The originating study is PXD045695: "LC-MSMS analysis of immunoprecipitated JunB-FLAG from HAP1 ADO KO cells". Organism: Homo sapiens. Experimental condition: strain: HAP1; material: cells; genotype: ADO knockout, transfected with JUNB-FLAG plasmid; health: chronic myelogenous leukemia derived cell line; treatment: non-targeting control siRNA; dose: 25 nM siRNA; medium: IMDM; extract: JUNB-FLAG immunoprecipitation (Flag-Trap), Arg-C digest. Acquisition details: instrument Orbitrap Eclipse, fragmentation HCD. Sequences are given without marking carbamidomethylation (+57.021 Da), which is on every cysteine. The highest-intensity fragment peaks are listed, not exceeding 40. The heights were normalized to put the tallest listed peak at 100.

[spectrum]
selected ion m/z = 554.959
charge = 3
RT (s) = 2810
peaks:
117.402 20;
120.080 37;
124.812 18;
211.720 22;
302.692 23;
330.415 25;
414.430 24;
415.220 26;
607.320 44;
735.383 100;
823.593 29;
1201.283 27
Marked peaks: y5+ (607.320), y6+ (735.383), b7++ (415.220), immonium F (120.080)
What it could be:
1) M(+15.99)PKVQQTVQDLFGR, low, 60%
Measured neutral mass: 1661.855 Da